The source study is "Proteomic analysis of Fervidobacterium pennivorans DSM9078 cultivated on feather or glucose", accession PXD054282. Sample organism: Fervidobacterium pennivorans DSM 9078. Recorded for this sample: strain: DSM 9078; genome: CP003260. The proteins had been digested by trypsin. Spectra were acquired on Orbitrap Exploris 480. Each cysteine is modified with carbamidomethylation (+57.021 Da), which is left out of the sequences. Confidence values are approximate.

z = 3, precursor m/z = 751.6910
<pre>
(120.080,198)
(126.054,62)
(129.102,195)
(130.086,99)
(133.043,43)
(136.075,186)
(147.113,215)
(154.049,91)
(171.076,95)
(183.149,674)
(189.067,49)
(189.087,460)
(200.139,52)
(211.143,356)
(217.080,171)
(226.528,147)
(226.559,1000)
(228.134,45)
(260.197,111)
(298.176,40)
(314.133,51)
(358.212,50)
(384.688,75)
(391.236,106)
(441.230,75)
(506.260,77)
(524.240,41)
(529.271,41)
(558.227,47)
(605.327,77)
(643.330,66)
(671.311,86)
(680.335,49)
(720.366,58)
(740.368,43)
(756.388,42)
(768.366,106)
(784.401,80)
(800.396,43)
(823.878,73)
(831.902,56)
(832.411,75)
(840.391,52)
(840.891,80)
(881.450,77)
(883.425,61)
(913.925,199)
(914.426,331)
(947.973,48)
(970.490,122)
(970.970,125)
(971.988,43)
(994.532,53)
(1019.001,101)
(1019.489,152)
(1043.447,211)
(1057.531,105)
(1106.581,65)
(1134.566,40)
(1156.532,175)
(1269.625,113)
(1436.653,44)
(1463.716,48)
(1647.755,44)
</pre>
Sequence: SEPLFSEGHLICYDVDMLK (prob. 0.99)
Share of listed intensity explained: 43%
Observed mass: 2252.051 Da
Matched peaks:
a2	189.087
y15^2 isotope	914.426
y1	147.113
y8	1043.447
y15^2	913.925
immonium F	120.080
y1-H2O	129.102
immonium Y	136.075
y9	1156.532
b2	217.080
y10	1269.625
y2	260.197
y3	391.236
y17^2	1019.001
y1-NH3	130.086
y14^2 isotope	840.891
y4	506.260
y5	605.327
y7	883.425
y6	720.366
y14^2	840.391
b3	314.133
PLF internal	358.212
y12	1463.716
immonium C(cam)	133.043